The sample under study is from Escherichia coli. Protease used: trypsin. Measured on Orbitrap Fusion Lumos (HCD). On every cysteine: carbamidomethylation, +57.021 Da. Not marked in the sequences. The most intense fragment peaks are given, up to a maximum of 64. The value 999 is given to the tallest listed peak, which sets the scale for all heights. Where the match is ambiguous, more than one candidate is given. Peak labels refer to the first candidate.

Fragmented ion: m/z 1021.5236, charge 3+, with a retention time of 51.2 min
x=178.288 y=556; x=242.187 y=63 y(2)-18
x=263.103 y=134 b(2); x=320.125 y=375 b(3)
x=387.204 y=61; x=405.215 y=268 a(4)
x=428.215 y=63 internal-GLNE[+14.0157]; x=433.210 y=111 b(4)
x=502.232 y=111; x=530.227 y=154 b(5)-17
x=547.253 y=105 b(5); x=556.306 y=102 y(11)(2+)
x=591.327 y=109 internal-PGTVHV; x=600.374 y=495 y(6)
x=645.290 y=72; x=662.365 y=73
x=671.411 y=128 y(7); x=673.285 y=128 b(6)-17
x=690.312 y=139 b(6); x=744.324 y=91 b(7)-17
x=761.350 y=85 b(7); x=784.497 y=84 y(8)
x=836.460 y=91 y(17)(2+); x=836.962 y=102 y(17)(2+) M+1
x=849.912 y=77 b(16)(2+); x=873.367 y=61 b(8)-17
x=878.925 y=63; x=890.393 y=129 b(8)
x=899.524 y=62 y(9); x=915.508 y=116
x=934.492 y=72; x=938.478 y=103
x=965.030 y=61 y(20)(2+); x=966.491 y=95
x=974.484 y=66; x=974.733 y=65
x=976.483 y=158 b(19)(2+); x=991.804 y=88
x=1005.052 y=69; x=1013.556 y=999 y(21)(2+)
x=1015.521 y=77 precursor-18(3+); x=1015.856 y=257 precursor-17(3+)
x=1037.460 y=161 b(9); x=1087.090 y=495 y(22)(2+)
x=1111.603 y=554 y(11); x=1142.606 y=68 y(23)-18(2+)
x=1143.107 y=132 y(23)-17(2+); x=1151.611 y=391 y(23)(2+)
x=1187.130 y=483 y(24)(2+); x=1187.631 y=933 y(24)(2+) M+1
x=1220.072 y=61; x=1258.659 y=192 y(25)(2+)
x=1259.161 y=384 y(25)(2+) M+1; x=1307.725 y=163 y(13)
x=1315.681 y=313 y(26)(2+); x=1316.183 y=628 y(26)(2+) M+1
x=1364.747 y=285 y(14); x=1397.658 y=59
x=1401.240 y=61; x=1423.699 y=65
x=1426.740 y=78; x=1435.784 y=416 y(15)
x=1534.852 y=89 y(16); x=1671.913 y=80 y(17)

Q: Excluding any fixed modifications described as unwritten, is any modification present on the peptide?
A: The answer is yes: methylation on E6.

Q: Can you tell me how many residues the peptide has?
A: Number of residues: 30.

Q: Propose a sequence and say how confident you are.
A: FDGLNE[+14.0157]AEFPGTVHVAGPVPDDIAPGSVLK
Probability correct: 90%

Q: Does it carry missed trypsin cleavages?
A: No missed cleavages.